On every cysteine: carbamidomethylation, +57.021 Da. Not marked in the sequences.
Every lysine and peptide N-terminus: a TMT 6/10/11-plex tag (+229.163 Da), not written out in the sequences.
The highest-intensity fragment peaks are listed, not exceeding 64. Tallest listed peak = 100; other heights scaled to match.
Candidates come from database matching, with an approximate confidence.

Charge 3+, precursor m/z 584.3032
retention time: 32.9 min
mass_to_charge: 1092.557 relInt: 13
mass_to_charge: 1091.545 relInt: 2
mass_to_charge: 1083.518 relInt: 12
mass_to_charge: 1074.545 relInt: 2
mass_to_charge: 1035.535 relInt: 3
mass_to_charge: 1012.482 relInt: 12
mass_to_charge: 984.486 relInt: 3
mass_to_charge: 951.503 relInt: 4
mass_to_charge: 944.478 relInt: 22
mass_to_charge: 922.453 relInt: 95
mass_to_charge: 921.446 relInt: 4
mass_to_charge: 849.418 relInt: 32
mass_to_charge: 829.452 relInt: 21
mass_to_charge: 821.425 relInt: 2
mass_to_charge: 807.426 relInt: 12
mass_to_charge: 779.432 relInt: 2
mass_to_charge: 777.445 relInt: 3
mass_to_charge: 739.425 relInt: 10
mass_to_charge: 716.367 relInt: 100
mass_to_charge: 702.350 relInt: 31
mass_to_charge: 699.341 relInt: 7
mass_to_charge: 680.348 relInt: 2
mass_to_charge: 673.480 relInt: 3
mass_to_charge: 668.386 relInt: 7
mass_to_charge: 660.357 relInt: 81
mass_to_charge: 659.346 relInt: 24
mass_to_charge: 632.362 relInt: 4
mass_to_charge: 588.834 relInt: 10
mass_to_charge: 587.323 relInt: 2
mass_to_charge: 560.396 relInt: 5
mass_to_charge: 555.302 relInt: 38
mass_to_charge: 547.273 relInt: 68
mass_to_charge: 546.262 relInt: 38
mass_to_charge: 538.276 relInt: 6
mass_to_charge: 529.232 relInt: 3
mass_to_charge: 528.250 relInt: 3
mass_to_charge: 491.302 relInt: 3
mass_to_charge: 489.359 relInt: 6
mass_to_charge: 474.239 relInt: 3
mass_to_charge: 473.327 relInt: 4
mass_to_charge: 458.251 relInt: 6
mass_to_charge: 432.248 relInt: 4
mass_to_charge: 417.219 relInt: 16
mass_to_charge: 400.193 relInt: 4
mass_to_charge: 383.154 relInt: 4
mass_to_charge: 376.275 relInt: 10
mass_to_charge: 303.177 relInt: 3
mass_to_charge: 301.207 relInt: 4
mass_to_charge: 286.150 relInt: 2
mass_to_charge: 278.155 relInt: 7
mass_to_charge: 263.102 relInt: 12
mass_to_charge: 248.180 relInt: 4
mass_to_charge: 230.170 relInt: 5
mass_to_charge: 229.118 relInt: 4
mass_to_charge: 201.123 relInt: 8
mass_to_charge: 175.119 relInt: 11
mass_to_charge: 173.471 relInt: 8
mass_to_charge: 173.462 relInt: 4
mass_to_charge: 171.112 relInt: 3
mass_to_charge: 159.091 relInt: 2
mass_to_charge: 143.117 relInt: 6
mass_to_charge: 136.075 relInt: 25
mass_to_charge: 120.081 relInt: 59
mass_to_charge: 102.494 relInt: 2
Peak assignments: 175.119 [y1 +R], 303.177 [y2 +Q], 417.219 [y3 +N], 546.262 [y4 +E], 659.346 [y5 +L], 716.367 [y6 +G], 829.452 [y7 +L], 944.478 [y8 +D], 1091.545 [y9 +F], 301.207 [b1 +A], 432.248 [b2 +M], 547.273 [b3 +D], 660.357 [b4 +L], 807.426 [b5 +F], 922.453 [b6 +D], 1035.535 [b7 +L], 1092.557 [b8 +G], 286.150 [y2-NH3], 400.193 [y3-NH3], 528.250 [y4-H2O], 529.232 [y4-NH3], 699.341 [y6-NH3], 1074.545 [b8-H2O], 632.362 [a4], 779.432 [a5], 143.117 [LG-CO internal], 171.112 [LG internal], 201.123 [DL-CO internal], 229.118 [DL internal], 263.102 [FD internal], 120.081 [F immonium], 230.170 [tag ion]
Best match: AMDLFDLGLENQR, 99%
PTMs: only the fixed ones; Chemical formula: C73[13C]4H124N19[15N]O24S; Mass error: -2.6 ppm; Explained intensity: 70%; Backbone bonds with an ion: 12 of 12; Protein match: Homoserine O-acetyltransferase-like protein (CTHT_0004280, G0RZU9); Species: Chaetomium thermophilum; Precursor neutral mass: 1749.888 Da; Order not shown by the fragments: none

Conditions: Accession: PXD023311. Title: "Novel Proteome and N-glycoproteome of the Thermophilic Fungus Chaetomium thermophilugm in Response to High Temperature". The biological material was derived from Thermochaetoides thermophila. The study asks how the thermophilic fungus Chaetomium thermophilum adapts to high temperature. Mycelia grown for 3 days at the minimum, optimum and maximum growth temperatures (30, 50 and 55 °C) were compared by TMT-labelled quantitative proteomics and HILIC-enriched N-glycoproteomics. Sample conditions: strain: CGMCC 3.17990; material: mycelium; medium: CCM medium; time: 3 days growth; temperature: 30, 50 and 55 °C mixed in one TMT set; fraction: 18. Peptides were generated by digestion with trypsin. Mass spectrometer Q Exactive Plus, fragmentation HCD.